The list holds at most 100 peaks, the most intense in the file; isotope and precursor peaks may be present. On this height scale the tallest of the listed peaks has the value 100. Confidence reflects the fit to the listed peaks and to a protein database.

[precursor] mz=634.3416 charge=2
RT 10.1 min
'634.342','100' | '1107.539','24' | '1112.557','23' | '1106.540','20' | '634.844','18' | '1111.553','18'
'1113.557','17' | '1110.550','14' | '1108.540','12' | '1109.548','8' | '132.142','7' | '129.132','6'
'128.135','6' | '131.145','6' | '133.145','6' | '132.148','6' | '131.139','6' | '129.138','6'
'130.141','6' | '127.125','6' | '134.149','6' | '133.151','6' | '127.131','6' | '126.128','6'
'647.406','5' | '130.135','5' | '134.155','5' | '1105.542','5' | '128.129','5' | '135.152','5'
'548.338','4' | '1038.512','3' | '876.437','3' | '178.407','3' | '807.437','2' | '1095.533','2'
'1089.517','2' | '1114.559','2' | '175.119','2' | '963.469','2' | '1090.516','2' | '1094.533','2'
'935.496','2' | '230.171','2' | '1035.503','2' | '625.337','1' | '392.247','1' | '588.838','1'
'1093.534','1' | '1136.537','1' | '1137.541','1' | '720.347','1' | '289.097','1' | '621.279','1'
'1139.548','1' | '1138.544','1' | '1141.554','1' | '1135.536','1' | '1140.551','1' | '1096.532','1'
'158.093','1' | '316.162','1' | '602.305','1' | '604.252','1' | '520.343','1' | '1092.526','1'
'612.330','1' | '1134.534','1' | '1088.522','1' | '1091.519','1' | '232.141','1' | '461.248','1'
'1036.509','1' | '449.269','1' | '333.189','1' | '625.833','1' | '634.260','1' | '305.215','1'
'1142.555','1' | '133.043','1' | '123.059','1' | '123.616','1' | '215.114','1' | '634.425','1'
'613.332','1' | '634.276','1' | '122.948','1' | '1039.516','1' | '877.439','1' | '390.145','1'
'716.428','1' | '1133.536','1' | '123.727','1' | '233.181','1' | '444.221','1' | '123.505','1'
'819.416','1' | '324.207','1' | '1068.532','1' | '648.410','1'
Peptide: (+304.21)-SGVVC(+57.02)QTGR - firm, 99%
Modified residues: a TMTpro tag on the N-terminus and carbamidomethylation on C5; Elemental formula: C45[13C]7H91N15[15N]2O17S; Calculated monoisotopic mass: 1266.6675 Da; Precursor error: +0.9 ppm; Intensity explained: 57%; Backbone bonds with an ion: 8 of 8; Protein: CUB domain-containing protein 1 (CDCP1, Q9H5V8); Residues: 595-603; Protein's organism: Homo sapiens; Neutral mass: 1266.669 Da; Stretches of unproven order: none
Assignments: 175.119 y1, 232.141 y2, 333.189 y3, 461.248 y4, 621.279 y5, 720.347 y6, 819.416 y7, 876.437 y8, 392.247 b1, 449.269 b2, 548.338 b3, 647.406 b4, 807.437 b5, 935.496 b6, 158.093 y1-NH3, 215.114 y2-NH3, 316.162 y3-NH3, 444.221 y4-NH3, 604.252 y5-NH3, 520.343 a3, 625.337 p-H2O^2, 634.342 p^2, 133.043 C(cam) immonium, 305.215 tag ion, 126.128 tag reporter, 127.125 tag reporter, 127.131 tag reporter, 128.129 tag reporter, 128.135 tag reporter, 129.132 tag reporter, 129.138 tag reporter, 130.135 tag reporter, 130.141 tag reporter, 131.139 tag reporter, 131.145 tag reporter, 132.142 tag reporter, 132.148 tag reporter, 133.145 tag reporter, 133.151 tag reporter, 134.149 tag reporter, 134.155 tag reporter, 135.152 tag reporter, 625.833 p-H2O^2 M+1, 634.844 p^2 M+1, 648.410 b4 M+1, 877.439 y8 M+1

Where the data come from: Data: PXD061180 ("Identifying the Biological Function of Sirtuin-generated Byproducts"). The sample was prepared from Homo sapiens. The peptides result from digestion with trypsin. Fragment spectra were generated by HCD and measured on Orbitrap Fusion Lumos.